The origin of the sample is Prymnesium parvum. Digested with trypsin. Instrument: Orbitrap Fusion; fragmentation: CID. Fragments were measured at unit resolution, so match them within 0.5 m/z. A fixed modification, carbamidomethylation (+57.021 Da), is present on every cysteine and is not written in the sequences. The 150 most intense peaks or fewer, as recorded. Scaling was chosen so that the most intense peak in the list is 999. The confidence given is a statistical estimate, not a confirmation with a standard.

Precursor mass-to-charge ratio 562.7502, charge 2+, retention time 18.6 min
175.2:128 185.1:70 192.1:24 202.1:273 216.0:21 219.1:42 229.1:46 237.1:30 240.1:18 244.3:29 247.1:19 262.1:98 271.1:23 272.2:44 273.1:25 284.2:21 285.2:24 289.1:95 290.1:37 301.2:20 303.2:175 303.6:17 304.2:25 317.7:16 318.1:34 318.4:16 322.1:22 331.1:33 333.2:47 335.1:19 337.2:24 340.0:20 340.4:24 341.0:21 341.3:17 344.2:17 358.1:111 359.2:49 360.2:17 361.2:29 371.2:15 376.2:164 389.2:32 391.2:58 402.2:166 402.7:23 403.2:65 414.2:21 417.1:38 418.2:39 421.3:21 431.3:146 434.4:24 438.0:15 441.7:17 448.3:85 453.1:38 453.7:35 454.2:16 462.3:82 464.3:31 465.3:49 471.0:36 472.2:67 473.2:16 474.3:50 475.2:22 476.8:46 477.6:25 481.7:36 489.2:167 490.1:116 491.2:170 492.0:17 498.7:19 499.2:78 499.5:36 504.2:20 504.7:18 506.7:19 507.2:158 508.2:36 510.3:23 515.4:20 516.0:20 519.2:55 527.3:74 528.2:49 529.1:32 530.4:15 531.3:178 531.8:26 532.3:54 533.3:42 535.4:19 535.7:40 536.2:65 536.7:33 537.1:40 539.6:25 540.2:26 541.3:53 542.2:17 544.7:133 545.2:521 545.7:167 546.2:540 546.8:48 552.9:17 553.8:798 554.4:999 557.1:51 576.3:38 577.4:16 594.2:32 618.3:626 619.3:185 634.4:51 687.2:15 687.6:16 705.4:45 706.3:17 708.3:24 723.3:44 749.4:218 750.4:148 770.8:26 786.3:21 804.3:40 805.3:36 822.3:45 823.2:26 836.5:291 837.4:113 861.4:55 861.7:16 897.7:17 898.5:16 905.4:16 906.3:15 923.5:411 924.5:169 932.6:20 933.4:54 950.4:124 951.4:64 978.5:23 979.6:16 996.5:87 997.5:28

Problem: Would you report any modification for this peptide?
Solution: Nope.

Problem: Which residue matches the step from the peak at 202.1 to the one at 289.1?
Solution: The gap comes to 87.0. The residue that fits is serine (S), residue mass 87.0.

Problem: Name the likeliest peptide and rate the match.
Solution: SNSSMSEVQR (firm, 99%)

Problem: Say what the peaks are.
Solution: 175.2: y1, 303.2: y2, 402.2: y3, 531.3: y4, 618.3: y5, 749.4: y6, 836.5: y7, 923.5: y8, 462.3: y8^2, 202.1: b2, 289.1: b3, 376.2: b4, 507.2: b5, 594.2: b6, 723.3: b7, 822.3: b8, 950.4: b9, 285.2: y2-H2O, 185.1: b2-NH3, 271.1: b3-H2O, 272.2: b3-NH3, 358.1: b4-H2O, 489.2: b5-H2O, 576.3: b6-H2O, 804.3: b8-H2O, 933.4: b9-NH3, 553.8: prec-H2O^2, 508.2: b5 13C, 577.4: b6-H2O 13C, 619.3: y5 13C, 823.2: b8 13C, 837.4: y7 13C, 924.5: y8 13C, 951.4: b9 13C

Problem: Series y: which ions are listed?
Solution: y1, y2, y3, y4, y5, y6, y7 and y8.

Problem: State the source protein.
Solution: SEC7 domain-containing protein (AB1Y20_019404, A0AB34JSI1), residues 255 to 264.

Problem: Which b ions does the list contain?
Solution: b2, b3, b4, b5, b6, b7, b8 and b9.